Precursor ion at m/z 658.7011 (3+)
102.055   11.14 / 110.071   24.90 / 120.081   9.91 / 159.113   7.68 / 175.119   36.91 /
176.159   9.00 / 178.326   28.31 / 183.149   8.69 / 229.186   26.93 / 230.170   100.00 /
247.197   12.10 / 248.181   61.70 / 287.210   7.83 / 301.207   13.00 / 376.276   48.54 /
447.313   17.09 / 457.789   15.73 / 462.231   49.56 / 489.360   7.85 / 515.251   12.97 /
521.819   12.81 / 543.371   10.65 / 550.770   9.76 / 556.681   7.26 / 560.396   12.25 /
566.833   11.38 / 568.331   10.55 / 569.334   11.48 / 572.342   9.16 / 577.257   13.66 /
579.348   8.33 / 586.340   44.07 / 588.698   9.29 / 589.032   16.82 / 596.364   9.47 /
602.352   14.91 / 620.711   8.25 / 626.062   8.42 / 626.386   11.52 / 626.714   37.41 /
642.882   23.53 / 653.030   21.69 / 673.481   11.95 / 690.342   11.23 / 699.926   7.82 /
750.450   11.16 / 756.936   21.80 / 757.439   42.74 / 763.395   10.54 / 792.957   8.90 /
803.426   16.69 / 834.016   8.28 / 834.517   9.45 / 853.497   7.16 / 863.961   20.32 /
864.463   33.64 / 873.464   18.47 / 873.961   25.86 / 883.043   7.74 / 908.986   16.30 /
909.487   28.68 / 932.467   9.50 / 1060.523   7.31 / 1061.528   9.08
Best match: SRK[TMT6plex]IAEQELLDASER (confident, 99%)
Mods: a TMT 6/10/11-plex tag on K3 | Theoretical neutral mass: 1973.0745 Da | Precursor mass error: +3.5 ppm | Share of listed intensity explained: 35% | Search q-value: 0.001 | Neutral mass: 1973.081 Da
Annotated peaks:
immonium E: 102.055
y1: 175.119
whole tag: 230.170
b3^2+: 301.207
b6^2+: 457.789
y4: 462.231
b7^2+: 521.819
y5: 577.257
b8^2+: 586.340
b9^2+: 642.882
prec-17^3+: 653.030
y6: 690.342
b11^2+: 756.936
y7: 803.426
y8: 932.467
y9: 1060.523
y9 13C: 1061.528

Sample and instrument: The sample was taken from Mus musculus. Recorded for this sample: strain: C57BL/6J; material: quadriceps muscle; extract: TiO2 phosphopeptide enrichment (acetyl-lysine flow-through); sex: male; mixed groups: young, aged, aged + Corylin, pooled reference. Digestion of the proteins employed trypsin. Source instrument: Orbitrap Fusion Lumos.